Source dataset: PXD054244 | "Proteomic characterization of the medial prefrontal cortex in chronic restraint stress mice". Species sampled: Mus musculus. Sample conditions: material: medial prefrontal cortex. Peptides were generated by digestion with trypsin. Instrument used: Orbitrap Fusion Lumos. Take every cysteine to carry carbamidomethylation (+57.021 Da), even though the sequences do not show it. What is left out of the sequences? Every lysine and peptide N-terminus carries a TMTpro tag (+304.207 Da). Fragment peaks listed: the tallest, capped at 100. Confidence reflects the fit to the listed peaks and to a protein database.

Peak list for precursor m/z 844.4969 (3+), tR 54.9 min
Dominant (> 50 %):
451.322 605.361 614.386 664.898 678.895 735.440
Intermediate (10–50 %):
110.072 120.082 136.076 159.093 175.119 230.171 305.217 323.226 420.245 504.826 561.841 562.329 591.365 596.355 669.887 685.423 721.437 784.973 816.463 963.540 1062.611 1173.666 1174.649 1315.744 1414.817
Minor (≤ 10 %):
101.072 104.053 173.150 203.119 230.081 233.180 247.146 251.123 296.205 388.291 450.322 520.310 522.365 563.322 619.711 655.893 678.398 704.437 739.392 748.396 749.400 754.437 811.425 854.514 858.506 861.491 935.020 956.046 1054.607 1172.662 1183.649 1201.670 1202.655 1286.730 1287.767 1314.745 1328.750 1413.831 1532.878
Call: DKGVNSFLVFMAYK
Probability correct: 90%
Chemical formula: C100[13C]21H190N20[15N]6O29S; Theoretical neutral mass: 2530.4439 Da; Precursor mass error: +9.8 ppm; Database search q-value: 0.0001; Order taken from the database: K2-V4
Identified fragments:
mz,ion
451.322,y1
614.386,y2
685.423,y3
816.463,y4
963.540,y5
1062.611,y6
420.245,b1
504.826,b4++
561.841,b5++
605.361,b6++
678.895,b7++
735.440,b8++
784.973,b9++
858.506,b10++
596.355,b6-H2O++
669.887,b7-H2O++
247.146,internal-VF
104.053,immonium M
120.082,immonium F
136.076,immonium Y
305.217,whole tag